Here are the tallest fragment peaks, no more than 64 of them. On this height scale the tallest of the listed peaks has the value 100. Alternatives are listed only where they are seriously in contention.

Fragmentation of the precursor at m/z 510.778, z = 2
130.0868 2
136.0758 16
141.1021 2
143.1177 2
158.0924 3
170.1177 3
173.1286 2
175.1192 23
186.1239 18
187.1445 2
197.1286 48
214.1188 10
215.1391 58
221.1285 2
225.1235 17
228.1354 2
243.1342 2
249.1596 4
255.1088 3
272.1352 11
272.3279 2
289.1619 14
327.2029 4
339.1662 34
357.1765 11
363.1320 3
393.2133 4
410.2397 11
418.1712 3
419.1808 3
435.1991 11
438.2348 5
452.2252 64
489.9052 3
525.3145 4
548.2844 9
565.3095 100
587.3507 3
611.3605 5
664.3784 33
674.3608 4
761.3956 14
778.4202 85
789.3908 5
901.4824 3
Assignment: ELNVNIYR (toss-up, 55%); or ELNVINYR (toss-up, 40%)
Two adjacent residues could be the other way round.
What each peak is (best match): 136.0758 [imm(Y)] | 158.0924 [y_1-NH3] | 175.1192 [y_1] | 186.1239 [int. NV-CO] | 214.1188 [int. NV] | 215.1391 [a_2] | 225.1235 [b_2-H2O] | 228.1354 [int. LN] | 243.1342 [b_2] | 327.2029 [int. LNV] | 339.1662 [b_3-H2O] | 357.1765 [b_3] | 438.2348 [b_4-H2O] | 548.2844 [y_4-NH3] | 565.3095 [y_4] | 664.3784 [y_5] | 761.3956 [y_6-NH3] | 778.4202 [y_6]

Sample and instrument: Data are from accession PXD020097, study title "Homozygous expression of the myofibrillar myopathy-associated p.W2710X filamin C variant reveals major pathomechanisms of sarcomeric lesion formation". Taxon: Mus musculus. Sample details: material: soleus muscle fiber sarcoplasm, laser-microdissected; extract: tryptic digest. Enzyme used for proteolysis: trypsin. Note that the instrument was Q Exactive.